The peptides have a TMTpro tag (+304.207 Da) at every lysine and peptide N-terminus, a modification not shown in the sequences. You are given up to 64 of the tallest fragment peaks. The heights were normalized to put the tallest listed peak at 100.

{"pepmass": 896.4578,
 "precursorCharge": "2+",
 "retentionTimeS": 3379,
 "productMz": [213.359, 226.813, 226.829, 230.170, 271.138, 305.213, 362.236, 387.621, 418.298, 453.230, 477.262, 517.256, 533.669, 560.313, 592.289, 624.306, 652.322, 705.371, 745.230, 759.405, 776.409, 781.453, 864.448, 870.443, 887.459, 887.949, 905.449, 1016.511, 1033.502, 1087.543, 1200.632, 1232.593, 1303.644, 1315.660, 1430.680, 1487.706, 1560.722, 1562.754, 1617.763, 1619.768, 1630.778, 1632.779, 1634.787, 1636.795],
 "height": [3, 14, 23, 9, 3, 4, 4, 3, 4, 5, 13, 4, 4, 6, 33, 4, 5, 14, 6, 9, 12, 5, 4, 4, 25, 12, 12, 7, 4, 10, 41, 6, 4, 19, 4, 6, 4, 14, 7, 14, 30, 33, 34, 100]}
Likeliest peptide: GDDLAEQAQALSNR [confident]
Precursor mass error: -4.1 ppm
Explained intensity: 42%
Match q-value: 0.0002
Marked peaks: 560.31 -> y(5) | 759.41 -> y(7) | 887.46 -> y(8) | 1016.51 -> y(9) | 1087.54 -> y(10) | 1200.63 -> y(11) | 1315.66 -> y(12) | 1430.68 -> y(13) | 362.24 -> b(1) | 477.26 -> b(2) | 592.29 -> b(3) | 705.37 -> b(4) | 776.41 -> b(5) | 905.45 -> b(6) | 1033.50 -> b(7) | 1232.59 -> b(9) | 1303.64 -> b(10) | 870.44 -> y(8)-NH3 | 887.95 -> parent-NH3 2+ | 271.14 -> int. AQA | 305.21 -> tag ion

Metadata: Peptides were generated by digestion with trypsin. Mass spectrometer used: Orbitrap Fusion Lumos.